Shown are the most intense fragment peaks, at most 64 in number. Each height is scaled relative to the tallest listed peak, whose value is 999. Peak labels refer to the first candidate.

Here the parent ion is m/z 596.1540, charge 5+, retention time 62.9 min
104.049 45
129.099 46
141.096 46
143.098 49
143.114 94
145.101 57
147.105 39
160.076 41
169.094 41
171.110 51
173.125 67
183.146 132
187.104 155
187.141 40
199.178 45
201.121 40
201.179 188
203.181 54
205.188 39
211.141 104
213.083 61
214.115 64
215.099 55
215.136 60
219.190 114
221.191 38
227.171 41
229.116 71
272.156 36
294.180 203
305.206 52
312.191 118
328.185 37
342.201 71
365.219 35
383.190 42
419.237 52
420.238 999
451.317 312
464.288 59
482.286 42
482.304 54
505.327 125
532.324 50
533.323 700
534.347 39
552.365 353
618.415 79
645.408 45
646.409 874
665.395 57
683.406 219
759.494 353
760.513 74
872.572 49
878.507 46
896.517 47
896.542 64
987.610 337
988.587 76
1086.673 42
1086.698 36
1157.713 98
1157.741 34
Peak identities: 451.317 y1 +K[+304.2054] | 552.365 y2 +T | 683.406 y3 +M | 342.201 y3++ | 896.517 y6 +GGV | 420.238 b1 +[+304.2054]-D | 533.323 b2 +I | 646.409 b3 +L | 759.494 b4 +L | 872.572 b5 +L | 987.610 b6 +D | 1086.673 b7 +V | 1157.713 b8 +A | 534.347 y2-H2O | 665.395 y3-H2O | 878.507 y6-H2O | 505.327 a2 | 618.415 a3 | 229.116 int(LD) | 294.180 int(PLT-H2O) | 312.191 int(PLT) | 328.185 int(LDV) | 383.190 int(DVAP)
Call: [+304.2054]-DILLLDVAPLTLGIETVGGVMTK[+304.2054] - 99%
Mods: an iTRAQ 8-plex tag on the N-terminus and an iTRAQ 8-plex tag on K23
Chemical formula: C121[13C]14H234N30[15N]2O39S
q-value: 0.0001
Neutral mass: 2975.734 Da
Order not shown by the fragments: P9-V17, G18-V20

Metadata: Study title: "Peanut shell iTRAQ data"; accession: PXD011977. The sample originates from Arachis hypogaea. Experimental condition: run type: fraction series; material: shell; extract: high-pH reversed-phase peptide fraction; itraq channels: mixed treatment conditions. Proteolytic enzyme: trypsin. Run on TripleTOF 5600.